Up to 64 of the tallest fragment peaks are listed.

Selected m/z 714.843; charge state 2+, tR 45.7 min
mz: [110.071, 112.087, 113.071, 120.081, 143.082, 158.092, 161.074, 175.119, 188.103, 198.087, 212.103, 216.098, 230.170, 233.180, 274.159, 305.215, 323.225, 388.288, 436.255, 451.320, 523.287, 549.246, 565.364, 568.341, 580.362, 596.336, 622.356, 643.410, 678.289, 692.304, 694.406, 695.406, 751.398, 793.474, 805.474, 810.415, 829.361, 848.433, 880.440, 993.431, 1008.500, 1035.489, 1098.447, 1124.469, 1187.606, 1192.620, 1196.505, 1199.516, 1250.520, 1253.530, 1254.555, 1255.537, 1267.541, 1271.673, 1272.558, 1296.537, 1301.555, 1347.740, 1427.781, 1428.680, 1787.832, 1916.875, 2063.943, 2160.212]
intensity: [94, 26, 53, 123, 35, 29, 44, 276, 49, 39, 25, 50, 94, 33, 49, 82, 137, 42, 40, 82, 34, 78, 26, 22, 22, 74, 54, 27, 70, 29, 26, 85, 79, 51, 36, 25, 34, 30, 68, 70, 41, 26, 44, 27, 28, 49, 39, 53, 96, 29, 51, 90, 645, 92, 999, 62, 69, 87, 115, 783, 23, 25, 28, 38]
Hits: {"(tmtpro)-MSVEEQMDR": "99%"}
Monoisotopic mass: 1427.6709 Da | Share of listed intensity explained: 29% | Backbone bonds with an ion: 7 of 8 | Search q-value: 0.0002 | Source protein: Pleckstrin homology domain containing A6 (Plekha6, A0A8I6AI30) | Location: 942-950 | Stretches of unproven order: M7-D8
Ions assigned: 1428.68 precursor+, 175.12 y1+, 305.22 whole tag, 751.40 b4+, 549.25 y4+, 993.43 y8+, 678.29 y5+, 880.44 b5+, 622.36 b3+, 1008.50 b6+, 436.26 b1+, 523.29 b2+, 158.09 y1-NH3+, 112.09 immonium R-NH3

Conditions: In terms of species, the sample is from Rattus norvegicus. Recorded for this sample: material: hippocampus; time: young adult (8 weeks old at start); tmt mix: ethanol gavage and water gavage rats; fraction: 12. Cleavage enzyme: trypsin. The mass spectrometer used for acquisition was Q Exactive HF.